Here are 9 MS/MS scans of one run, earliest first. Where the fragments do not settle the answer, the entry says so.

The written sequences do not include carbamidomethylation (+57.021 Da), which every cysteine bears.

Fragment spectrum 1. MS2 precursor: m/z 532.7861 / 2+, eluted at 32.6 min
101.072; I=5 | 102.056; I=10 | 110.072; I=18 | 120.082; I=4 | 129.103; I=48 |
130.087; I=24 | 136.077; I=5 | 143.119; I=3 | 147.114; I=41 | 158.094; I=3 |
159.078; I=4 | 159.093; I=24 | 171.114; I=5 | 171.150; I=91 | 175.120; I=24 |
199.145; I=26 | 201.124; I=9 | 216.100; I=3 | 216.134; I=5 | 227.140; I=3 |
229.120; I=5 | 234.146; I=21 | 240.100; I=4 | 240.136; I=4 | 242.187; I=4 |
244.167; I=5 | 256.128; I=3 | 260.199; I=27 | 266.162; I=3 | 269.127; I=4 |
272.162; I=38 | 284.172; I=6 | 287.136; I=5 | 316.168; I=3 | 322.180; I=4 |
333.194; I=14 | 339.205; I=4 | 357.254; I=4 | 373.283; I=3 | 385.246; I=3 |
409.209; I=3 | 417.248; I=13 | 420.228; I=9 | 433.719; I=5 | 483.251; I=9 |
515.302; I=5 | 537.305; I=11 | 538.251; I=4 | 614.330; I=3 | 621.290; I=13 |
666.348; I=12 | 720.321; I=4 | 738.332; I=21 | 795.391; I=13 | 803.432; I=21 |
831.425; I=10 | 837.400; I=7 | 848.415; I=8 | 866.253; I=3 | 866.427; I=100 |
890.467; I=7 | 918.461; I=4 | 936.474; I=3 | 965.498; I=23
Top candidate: VVAEEAPISK, carrying a sodium ion in place of a proton (+21.982 Da) at an undetermined site
Assignment confidence: 90%
Lower-ranked matches: none
Protein: Cytochrome b-c1 complex subunit 2, mitochondrial (QCR2, P83782) | Measured neutral mass: 1063.558 Da
Assignments: {"imm(E)": 102.056, "y1-H2O": 129.103, "y1-NH3": 130.087, "internal VA-CO": 143.119, "y1": 147.114, "internal VA": 171.114, "a2": 171.150, "b2": 199.145, "internal IS": 201.124, "y2-H2O": 216.134, "y2": 234.146, "a3": 242.187, "y8²⁺": 433.719, "y9²⁺": 483.251, "b6": 621.290, "y6": 666.348, "y7": 795.391, "a8": 803.432, "b8": 831.425, "y8-H2O": 848.415, "y8": 866.427, "a9": 890.467, "b9": 918.461, "y9": 965.498}

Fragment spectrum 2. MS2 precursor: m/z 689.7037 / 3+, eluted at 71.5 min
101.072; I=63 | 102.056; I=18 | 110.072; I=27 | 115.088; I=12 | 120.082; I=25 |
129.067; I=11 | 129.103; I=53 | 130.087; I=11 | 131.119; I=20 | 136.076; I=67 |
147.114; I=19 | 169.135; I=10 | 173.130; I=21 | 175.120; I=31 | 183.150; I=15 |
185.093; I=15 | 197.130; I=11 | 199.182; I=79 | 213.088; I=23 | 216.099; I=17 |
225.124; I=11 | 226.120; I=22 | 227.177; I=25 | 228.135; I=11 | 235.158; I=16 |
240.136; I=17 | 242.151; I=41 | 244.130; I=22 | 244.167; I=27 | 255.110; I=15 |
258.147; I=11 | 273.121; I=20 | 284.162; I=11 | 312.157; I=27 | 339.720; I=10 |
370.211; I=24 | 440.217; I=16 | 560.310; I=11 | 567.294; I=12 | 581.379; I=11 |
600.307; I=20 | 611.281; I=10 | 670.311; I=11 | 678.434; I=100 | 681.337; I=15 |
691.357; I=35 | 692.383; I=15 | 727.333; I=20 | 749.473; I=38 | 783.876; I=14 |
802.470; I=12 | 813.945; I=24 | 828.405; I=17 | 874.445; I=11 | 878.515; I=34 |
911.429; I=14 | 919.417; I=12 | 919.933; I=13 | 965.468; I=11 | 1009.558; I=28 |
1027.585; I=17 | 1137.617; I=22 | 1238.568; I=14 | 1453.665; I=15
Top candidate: DPVQPPIYEPQTSIEKPK via the M+1 peak
Assignment confidence: 90%
Lower-ranked matches: none
Chemical formula: C94H148N22O30 | Theoretical neutral mass: 2065.0732 Da | Protein: Mdg1p (MDG1, A0A1D8PFV7) | Measured neutral mass: 2066.089 Da (M+1 peak)
Assignments: {"imm(Q)": 101.072, "imm(E)": 102.056, "y1-H2O": 129.103, "y1-NH3": 130.087, "imm(Y)": 136.076, "y1": 147.114, "a2": 185.093, "b2": 213.088, "y4-H2O²⁺": 242.151, "y2": 244.167, "a3": 284.162, "b3": 312.157, "b4": 440.217, "internal PPIYE": 600.307, "y7": 802.470, "y14²⁺": 813.945, "y9": 1027.585}

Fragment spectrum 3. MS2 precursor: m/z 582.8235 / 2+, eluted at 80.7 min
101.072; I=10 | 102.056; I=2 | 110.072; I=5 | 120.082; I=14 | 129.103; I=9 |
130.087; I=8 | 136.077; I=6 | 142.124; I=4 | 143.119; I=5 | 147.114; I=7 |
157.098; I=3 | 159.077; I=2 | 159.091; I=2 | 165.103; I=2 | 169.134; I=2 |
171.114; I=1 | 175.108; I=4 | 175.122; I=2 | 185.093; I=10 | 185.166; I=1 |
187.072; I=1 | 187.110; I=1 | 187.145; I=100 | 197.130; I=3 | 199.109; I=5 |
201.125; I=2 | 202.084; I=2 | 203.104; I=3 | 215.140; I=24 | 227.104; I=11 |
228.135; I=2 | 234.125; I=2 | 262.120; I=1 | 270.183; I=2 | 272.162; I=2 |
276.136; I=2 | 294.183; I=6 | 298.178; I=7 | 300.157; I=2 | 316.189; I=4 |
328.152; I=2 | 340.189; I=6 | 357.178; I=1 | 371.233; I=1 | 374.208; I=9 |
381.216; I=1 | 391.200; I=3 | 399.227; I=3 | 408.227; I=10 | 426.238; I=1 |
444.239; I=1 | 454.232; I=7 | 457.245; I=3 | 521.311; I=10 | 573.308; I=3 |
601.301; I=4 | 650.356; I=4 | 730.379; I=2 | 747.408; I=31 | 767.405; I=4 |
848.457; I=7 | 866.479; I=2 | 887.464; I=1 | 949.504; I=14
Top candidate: TLTTPELNFK via the M+1 peak
Assignment confidence: 99%
Lower-ranked matches: none
Chemical formula: C53H86N12O17 | Theoretical neutral mass: 1162.6234 Da | Protein: Yim1p (YIM1, Q5AHE9) | Measured neutral mass: 1163.632 Da (M+1 peak)
Assignments: {"imm(E)": 102.056, "imm(F)": 120.082, "y1-H2O": 129.103, "y1-NH3": 130.087, "y1": 147.114, "internal TP-CO": 171.114, "internal TT-CO": 175.108, "internal TT-H2O": 185.093, "a2": 187.145, "b2-H2O": 197.130, "internal TP": 199.109, "internal TT": 203.104, "b2": 215.140, "internal PE": 227.104, "internal LN": 228.135, "internal NF-CO": 234.125, "internal NF": 262.120, "y2": 294.183, "b3-H2O": 298.178, "internal TTP": 300.157, "b3": 316.189, "internal TPE": 328.152, "internal PEL": 340.189, "internal ELN": 357.178, "y6²⁺": 374.208, "y3-NH3": 391.200, "b4-H2O": 399.227, "y3": 408.227, "internal PELN": 454.232, "y4": 521.311, "internal PELNF": 601.301, "y5": 650.356, "y6-NH3": 730.379, "y6": 747.408, "y7": 848.457, "y8": 949.504}

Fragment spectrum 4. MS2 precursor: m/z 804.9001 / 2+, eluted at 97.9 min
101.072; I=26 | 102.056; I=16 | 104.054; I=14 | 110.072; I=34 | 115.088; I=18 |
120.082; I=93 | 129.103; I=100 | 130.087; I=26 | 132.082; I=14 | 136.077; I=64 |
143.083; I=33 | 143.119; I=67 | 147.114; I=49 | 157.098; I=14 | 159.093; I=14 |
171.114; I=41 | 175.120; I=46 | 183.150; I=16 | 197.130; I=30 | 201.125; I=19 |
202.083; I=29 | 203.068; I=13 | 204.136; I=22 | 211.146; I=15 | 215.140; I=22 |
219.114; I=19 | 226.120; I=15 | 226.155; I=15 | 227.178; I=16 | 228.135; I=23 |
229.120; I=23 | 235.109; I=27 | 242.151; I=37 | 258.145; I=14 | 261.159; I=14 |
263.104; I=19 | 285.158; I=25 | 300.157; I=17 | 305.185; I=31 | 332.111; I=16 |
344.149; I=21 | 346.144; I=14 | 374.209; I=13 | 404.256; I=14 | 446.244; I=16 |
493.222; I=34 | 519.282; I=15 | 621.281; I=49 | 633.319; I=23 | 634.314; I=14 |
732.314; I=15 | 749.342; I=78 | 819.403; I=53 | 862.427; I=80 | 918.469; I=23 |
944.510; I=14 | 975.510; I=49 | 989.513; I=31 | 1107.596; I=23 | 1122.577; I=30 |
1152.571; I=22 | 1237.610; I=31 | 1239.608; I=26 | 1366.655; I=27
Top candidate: AAVEDFLLQQGCTR via the M+1 peak
Assignment confidence: 99%
Lower-ranked matches: none
Chemical formula: C68H110N20O23S | Theoretical neutral mass: 1606.7773 Da | Protein: Pentafunctional AROM polypeptide (ARO1, Q5AME2) | Measured neutral mass: 1607.786 Da (M+1 peak)
Assignments: {"imm(Q)": 101.072, "imm(E)": 102.056, "a2": 115.088, "imm(F)": 120.082, "b2": 143.083, "y1": 175.120, "b3": 242.151, "internal AVE": 300.157, "internal VED": 344.149, "y4": 493.222, "y5": 621.281, "y6-NH3": 732.314, "y6": 749.342, "y7": 862.427, "y8": 975.510, "y9": 1122.577, "y10": 1237.610, "y11": 1366.655}

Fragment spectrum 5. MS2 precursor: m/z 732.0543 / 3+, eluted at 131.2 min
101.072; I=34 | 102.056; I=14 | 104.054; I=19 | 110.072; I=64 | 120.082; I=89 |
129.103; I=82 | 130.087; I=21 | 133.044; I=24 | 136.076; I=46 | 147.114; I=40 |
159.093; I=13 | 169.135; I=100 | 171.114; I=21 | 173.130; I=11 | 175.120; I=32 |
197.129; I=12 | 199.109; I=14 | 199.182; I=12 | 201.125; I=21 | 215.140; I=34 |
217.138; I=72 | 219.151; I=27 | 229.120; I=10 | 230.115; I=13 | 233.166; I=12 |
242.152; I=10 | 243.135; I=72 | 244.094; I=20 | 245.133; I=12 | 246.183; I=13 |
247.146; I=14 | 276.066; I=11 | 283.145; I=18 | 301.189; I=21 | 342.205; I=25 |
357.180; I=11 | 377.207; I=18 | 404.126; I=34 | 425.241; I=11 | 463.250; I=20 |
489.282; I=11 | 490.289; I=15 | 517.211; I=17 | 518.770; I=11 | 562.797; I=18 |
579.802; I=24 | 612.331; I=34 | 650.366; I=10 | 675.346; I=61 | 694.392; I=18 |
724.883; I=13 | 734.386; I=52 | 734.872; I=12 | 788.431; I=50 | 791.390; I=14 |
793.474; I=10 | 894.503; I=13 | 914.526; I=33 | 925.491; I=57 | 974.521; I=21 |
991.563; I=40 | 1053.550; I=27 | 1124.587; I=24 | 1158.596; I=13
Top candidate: LMCDQILEFKPDLVITEK via the M+2 peak
Assignment confidence: 90%
Lower-ranked matches: none
Chemical formula: C98H162N22O30S2 | Theoretical neutral mass: 2191.1269 Da | Protein: T-complex protein 1 subunit gamma (CCT3, Q5AK16) | Measured neutral mass: 2193.141 Da (M+2 peak)
Assignments: {"imm(Q)": 101.072, "imm(E)": 102.056, "imm(M)": 104.054, "imm(F)": 120.082, "y1-H2O": 129.103, "y1-NH3": 130.087, "imm(C(cam))": 133.044, "y1": 147.114, "a2": 217.138, "b2": 245.133, "internal DQI": 357.180, "y3": 377.207, "internal CDQ": 404.126, "internal PDLV": 425.241, "y4": 490.289, "internal CDQI": 517.211, "y15²⁺": 894.503, "y8": 914.526, "y16²⁺": 974.521}

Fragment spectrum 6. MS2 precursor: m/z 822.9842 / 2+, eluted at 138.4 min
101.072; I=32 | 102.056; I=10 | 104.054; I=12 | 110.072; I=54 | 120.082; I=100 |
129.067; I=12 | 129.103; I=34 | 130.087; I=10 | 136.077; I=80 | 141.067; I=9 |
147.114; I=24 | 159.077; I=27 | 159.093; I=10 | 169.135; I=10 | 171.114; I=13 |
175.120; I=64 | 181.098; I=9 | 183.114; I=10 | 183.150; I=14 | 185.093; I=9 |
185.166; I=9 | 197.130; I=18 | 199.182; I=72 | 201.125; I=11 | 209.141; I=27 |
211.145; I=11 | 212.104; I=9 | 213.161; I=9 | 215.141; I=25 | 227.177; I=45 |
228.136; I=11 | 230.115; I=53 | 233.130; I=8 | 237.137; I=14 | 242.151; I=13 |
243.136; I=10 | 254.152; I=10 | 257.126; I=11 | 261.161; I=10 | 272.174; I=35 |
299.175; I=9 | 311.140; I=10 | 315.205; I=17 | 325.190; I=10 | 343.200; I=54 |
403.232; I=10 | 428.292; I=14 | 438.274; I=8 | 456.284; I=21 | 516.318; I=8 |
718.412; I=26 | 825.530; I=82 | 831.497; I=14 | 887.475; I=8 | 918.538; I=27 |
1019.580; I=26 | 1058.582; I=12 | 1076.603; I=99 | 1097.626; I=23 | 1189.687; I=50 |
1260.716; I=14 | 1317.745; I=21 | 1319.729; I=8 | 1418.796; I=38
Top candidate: IITGALGTSITTILDR
Assignment confidence: 75%
Lower-ranked matches: none
Measured neutral mass: 1643.954 Da
Assignments: {"y1": 175.120, "a2": 199.182, "internal TGA-H2O": 212.104, "b2": 227.177, "internal TGA": 230.115, "internal GAL": 242.151, "internal GALG": 299.175, "internal ITGA": 343.200, "y3": 403.232, "a5": 428.292, "b5-H2O": 438.274, "b5": 456.284, "y4": 516.318, "y6": 718.412, "y7": 831.497, "y8": 918.538, "y9": 1019.580, "y10-H2O": 1058.582, "y10": 1076.603, "y11": 1189.687, "y12": 1260.716, "y13": 1317.745, "y14": 1418.796}

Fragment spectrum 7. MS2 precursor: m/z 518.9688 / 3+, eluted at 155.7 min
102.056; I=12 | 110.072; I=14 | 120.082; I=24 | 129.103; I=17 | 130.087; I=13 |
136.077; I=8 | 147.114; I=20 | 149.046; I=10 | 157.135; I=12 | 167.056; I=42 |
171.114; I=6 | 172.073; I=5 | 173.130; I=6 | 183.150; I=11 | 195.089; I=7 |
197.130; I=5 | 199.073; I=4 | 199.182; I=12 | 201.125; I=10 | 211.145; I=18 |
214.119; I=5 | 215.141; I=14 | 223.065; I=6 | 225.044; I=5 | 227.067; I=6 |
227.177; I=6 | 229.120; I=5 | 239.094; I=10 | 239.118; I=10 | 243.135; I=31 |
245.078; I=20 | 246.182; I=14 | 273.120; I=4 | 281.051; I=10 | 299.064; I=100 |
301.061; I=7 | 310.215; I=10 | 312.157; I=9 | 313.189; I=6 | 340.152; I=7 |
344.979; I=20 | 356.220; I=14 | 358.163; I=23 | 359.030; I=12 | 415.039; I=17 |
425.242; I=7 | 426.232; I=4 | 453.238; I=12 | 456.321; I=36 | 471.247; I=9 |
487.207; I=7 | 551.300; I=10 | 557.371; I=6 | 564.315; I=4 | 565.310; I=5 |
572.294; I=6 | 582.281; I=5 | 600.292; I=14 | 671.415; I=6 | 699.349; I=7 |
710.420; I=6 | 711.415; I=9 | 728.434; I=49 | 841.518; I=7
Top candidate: EDILELIGNTPLVK via the M+1 peak
Assignment confidence: 99%
Lower-ranked matches: none
Chemical formula: C70H120N16O23 | Theoretical neutral mass: 1552.8712 Da | Protein: Cystathionine beta-synthase (CYS4, Q59T95) | Measured neutral mass: 1553.885 Da (M+1 peak)
Assignments: {"a1": 102.056, "y1-H2O": 129.103, "y1-NH3": 130.087, "y1": 147.114, "b2-H2O": 227.067, "b2": 245.078, "y2": 246.182, "internal GNT": 273.120, "internal PLV": 310.215, "b3-H2O": 340.152, "internal ILE": 356.220, "b3": 358.163, "b4-H2O": 453.238, "y4": 456.321, "b4": 471.247, "y5": 557.371, "a5": 572.294, "b5-H2O": 582.281, "b5": 600.292, "y6": 671.415, "y7-H2O": 710.420, "y7-NH3": 711.415, "y7": 728.434, "y8": 841.518}

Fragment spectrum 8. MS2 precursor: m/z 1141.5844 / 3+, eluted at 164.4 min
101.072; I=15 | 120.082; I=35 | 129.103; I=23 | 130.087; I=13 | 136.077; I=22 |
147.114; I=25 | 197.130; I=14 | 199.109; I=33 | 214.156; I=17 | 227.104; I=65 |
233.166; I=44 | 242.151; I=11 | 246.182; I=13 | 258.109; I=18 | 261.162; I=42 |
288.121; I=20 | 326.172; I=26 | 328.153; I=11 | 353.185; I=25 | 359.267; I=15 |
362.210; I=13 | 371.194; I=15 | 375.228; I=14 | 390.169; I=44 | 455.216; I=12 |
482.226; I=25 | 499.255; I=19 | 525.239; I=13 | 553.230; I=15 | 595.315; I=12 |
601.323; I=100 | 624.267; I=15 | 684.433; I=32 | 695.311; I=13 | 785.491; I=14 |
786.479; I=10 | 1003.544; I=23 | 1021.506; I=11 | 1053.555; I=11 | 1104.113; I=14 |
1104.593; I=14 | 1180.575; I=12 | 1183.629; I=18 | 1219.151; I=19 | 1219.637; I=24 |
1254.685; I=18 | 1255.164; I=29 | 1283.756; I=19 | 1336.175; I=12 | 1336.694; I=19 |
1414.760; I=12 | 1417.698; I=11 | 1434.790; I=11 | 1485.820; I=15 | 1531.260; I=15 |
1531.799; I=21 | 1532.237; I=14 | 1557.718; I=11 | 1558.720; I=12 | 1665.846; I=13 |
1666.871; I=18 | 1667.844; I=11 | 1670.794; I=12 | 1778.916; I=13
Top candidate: LFTPEYYAACTVGGIIACGPTHSAVTPLDLVK via the M+1 peak
Assignment confidence: 90%
Lower-ranked matches: none
Chemical formula: C155H241N37O46S2 | Theoretical neutral mass: 3420.7098 Da | Protein: Mitochondrial thiamine pyrophosphate carrier 1 (CAALFM_C209590CA, Q59YD1) | Measured neutral mass: 3421.731 Da (M+1 peak)
Assignments: {"imm(F)": 120.082, "y1-H2O": 129.103, "y1-NH3": 130.087, "imm(Y)": 136.077, "y1": 147.114, "a2": 233.166, "y2": 246.182, "b2": 261.162, "internal PLD": 326.172, "internal TPE": 328.153, "y3": 359.267, "b3": 362.210, "internal PEY": 390.169, "internal PEYY": 553.230, "internal PEYYA": 624.267, "y6": 684.433, "internal PEYYAA": 695.311, "y7": 785.491, "y20²⁺": 1003.544, "y23²⁺": 1183.629, "y24²⁺": 1219.151, "y26²⁺": 1336.175, "y27²⁺": 1417.698, "y14": 1434.790, "b29²⁺": 1532.237, "y16": 1665.846, "y17": 1778.916}

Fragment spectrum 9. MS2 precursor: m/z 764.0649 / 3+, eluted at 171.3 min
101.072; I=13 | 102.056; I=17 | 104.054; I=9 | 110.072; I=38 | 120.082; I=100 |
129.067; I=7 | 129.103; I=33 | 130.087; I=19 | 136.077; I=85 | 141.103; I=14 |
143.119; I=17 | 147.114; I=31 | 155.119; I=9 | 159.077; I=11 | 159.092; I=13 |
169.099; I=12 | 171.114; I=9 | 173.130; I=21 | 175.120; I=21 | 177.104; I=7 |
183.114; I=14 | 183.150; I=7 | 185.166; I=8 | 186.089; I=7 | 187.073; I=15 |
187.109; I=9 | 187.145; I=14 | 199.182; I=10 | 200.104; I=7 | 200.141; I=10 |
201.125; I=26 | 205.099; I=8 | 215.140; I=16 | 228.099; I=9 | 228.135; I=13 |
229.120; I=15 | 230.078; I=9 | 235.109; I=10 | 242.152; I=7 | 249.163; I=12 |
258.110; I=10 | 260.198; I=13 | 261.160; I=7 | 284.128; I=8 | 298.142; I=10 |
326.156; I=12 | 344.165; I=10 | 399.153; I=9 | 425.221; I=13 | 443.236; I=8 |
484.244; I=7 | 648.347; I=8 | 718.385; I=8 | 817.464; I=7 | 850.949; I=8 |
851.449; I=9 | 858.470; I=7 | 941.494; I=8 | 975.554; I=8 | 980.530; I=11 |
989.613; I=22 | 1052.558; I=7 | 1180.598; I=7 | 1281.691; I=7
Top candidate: DSLNDISVYLNLGHVLCDLK via the M+2 peak
Assignment confidence: 90%
Lower-ranked matches: none
Chemical formula: C100H162N26O33S | Theoretical neutral mass: 2287.1518 Da | Protein: RNA polymerase-associated protein CTR9 (CTR9, A0A1D8PQM5) | Measured neutral mass: 2289.173 Da (M+2 peak)
Assignments: {"imm(H)": 110.072, "y1-H2O": 129.103, "y1-NH3": 130.087, "imm(Y)": 136.077, "y1": 147.114, "y2": 260.198, "b3-H2O": 298.142, "y5": 648.347, "y8": 941.494}

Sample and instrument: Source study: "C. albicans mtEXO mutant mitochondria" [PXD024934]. Sample species: Candida albicans. The sample: material: isolated mitochondria; extract: FASP trypsin digest. Digest: trypsin. Instrument: LTQ Orbitrap Elite (fragmentation by HCD).